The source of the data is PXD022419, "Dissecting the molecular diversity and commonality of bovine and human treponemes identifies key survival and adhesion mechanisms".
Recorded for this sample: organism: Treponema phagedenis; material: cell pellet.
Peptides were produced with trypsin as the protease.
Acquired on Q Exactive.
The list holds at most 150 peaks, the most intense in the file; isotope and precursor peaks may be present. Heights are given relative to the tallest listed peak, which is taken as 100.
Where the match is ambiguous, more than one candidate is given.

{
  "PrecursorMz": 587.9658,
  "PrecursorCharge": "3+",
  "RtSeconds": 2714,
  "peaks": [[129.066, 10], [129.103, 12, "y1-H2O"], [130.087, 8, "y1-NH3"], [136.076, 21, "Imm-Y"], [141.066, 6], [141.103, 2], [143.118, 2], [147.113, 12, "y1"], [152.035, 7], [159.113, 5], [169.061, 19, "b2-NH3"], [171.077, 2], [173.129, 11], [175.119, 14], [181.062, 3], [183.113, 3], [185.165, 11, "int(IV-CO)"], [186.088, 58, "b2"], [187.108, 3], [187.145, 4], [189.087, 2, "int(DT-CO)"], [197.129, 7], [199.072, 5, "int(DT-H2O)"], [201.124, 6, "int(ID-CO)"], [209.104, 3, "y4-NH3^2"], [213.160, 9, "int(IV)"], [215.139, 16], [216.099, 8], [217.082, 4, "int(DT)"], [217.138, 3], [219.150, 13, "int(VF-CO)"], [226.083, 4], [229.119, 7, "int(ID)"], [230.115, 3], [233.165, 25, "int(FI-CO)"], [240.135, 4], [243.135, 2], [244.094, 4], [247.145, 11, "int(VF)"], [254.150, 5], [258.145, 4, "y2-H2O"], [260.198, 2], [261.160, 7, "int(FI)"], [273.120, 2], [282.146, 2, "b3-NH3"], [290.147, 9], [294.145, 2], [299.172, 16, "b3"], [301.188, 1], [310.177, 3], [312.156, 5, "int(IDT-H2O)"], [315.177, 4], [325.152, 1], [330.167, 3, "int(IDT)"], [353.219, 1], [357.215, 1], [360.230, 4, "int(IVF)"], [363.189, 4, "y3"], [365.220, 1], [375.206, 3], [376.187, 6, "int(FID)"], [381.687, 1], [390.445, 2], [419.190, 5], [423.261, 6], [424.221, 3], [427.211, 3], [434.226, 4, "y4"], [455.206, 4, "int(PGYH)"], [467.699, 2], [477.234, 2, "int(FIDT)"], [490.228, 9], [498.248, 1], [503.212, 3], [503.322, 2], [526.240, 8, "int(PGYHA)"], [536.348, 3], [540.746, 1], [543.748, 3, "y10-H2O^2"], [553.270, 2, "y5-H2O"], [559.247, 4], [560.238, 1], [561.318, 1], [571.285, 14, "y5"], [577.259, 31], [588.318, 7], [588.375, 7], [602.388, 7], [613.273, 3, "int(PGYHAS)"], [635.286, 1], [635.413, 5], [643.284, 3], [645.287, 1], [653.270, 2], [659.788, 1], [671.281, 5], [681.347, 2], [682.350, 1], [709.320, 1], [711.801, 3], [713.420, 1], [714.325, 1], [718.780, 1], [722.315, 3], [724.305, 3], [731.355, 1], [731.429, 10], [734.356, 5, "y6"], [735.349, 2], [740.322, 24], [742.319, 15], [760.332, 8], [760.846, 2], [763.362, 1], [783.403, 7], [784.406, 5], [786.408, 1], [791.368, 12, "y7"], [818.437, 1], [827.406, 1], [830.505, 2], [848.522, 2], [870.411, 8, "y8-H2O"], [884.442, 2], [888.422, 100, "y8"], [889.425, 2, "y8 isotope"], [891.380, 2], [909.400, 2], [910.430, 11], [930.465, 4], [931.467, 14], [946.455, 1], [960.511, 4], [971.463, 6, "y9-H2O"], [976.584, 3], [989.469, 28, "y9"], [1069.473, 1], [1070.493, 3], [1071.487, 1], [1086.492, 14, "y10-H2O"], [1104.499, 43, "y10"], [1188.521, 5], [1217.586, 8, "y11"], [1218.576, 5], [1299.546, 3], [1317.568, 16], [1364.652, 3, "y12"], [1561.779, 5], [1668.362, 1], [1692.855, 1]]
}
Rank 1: GQIVFIDTPGYHASEK - confident
Calculated mass: 1760.8733 Da; Matched intensity: 54%; Cleavages seen: 13 of 15; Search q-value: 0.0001; Source protein: GTPase Era (era, A0A0B7GUH5); Measured neutral mass: 1760.876 Da